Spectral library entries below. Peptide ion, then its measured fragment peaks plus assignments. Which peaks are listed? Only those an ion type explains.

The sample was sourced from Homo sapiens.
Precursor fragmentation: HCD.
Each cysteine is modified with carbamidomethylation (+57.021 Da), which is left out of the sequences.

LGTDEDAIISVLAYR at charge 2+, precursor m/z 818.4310
175.1192 28 y1
254.1500 10 b3-H2O
369.1758 13 b4-H2O
522.3063 10 y4
684.2870 13 b7-H2O
702.2978 12 b7
708.4023 81 y6
797.3706 12 b8-H2O
821.4875 100 y7
934.5793 62 y8
1005.6242 41 y9
1120.6422 59 y10
1364.6940 13 y12
Match probability: 0.99

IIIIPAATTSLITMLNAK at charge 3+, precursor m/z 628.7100
129.1029 8 y1-H2O
147.1132 7 y1
169.0977 9 internal-PA
199.1808 98 a2
218.1503 7 y2
227.1759 100 b2
240.1347 11 internal-PAA
315.1691 8 y3-NH3
332.1929 11 y3
340.2598 41 b3
341.1807 8 internal-PAAT
445.2757 25 y4
576.3219 22 y5
677.3654 55 y6
790.4536 42 y7
Match probability: 0.90

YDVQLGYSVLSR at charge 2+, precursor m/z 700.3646
101.0713 14 immonium Q
136.0757 95 immonium Y
175.1191 16 y1
200.1392 21 internal-VQ-CO
215.1015 7 internal-DV
228.1342 32 internal-VQ
242.1504 7 internal-QL
251.1030 14 a2
262.1500 7 y2
279.0993 41 b2
378.1664 15 b3
502.7784 9 y9-H2O++
506.2206 8 b4
561.3353 18 y5
601.3016 7 b5-H2O
724.3961 11 y6
781.4199 100 y7
894.5048 57 y8
1022.5635 28 y9
1121.6271 8 y10
Match probability: 0.99